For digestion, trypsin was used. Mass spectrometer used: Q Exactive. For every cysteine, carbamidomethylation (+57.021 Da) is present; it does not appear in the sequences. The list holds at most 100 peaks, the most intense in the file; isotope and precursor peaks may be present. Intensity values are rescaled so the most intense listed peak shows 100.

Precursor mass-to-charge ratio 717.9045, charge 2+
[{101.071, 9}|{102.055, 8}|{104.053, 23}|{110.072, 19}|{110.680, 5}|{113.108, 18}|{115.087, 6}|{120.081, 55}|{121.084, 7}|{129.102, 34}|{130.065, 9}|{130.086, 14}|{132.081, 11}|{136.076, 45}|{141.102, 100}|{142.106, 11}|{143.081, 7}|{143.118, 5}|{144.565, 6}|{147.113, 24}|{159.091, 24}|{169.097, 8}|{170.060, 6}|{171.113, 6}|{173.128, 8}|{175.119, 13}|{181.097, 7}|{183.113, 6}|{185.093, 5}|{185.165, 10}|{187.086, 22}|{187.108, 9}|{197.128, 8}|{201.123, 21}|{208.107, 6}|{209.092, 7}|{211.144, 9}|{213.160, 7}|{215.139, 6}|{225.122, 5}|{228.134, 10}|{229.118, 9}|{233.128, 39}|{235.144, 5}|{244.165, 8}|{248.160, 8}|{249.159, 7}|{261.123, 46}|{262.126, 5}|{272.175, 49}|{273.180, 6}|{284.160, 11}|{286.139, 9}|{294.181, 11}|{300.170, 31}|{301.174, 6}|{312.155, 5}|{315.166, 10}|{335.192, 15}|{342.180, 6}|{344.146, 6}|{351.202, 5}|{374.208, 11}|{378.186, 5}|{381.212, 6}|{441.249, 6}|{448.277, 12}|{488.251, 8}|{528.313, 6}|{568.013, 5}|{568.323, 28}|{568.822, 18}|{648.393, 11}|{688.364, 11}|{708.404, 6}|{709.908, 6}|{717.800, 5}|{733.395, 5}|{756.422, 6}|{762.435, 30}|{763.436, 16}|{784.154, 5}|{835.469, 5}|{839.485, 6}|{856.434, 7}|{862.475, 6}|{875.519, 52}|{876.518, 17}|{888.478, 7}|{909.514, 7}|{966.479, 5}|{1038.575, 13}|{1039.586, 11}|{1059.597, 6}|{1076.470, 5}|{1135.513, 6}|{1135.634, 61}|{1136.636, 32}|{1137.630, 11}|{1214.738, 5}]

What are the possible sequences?
#1 IWPYINSLLSTK (99%)

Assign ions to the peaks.
y1-H2O at 129.10, y1-NH3 at 130.09, Y immonium at 136.08, y1 at 147.11, W immonium at 159.09, y2 at 248.16, a2 at 272.18, a2+i at 273.18, b2 at 300.17, b2+i at 301.17, int. INS at 315.17, y3 at 335.19, int. PYI at 374.21, y4 at 448.28, int. PYIN at 488.25, y10²⁺ at 568.32, y10²⁺+i at 568.82, y6 at 648.39, int. PYINSL at 688.36, y7 at 762.44, y7+i at 763.44, b7-H2O at 856.43, y8 at 875.52, y8+i at 876.52, y9 at 1038.58, y9+i at 1039.59, y10 at 1135.63, y10+i at 1136.64, y10+2i at 1137.63

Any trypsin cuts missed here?
No.

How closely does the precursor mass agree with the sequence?
Compared with the calculated m/z (717.9032), the error amounts to +1.8 ppm.

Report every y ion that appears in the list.
y1, y2, y3, y4, y6, y7, y8, y9 and y10.

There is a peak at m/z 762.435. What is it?
The ion y7 gives the peak at m/z 762.435; it corresponds to the last 7 residues (NSLLSTK), charge 1+.